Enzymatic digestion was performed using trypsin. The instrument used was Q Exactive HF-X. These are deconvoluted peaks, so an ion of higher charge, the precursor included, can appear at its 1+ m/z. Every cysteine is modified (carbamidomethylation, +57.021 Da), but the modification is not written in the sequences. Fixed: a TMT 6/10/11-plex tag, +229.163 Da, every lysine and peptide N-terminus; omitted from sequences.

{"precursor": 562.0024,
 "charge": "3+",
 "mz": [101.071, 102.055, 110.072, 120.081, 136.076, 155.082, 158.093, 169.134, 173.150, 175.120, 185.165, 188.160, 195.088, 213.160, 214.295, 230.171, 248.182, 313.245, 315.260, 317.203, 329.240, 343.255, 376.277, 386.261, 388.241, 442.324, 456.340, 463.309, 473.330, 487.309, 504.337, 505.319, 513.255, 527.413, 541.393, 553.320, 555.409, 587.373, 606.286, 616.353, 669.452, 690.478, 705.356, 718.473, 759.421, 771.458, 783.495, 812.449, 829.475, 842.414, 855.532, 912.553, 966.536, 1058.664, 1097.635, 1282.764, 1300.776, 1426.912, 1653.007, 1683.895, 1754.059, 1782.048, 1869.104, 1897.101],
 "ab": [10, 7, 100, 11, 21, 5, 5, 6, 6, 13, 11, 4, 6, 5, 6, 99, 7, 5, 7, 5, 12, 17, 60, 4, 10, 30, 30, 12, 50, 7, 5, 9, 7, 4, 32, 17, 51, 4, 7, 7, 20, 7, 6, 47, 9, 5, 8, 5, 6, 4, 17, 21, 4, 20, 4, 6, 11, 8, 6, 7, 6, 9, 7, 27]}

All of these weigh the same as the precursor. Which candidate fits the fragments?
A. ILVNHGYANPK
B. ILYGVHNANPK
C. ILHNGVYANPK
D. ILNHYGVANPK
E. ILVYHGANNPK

E, sequence ILVYHGANNPK. Totals of matched b and y ions: 8 for A, 7 for B, 6 for C, 6 for D and 12 for E.

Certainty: 0.99
Labelled peaks: [(110.072, "imm. H"), (230.171, "whole tag"), (376.277, "y1+"), (555.409, "b3+"), (473.330, "y2+"), (718.473, "b4+"), (456.340, "b2+"), (136.076, "imm. Y"), (912.553, "b6+"), (855.532, "b5+"), (343.255, "b1+"), (185.165, "int. LV-CO"), (690.478, "a4+"), (315.260, "a1+"), (829.475, "y6+"), (195.088, "int. HG"), (812.449, "y6-NH3+"), (213.160, "int. LV"), (587.373, "y3+"), (1097.635, "b8+"), (966.536, "y7+"), (527.413, "a3+")]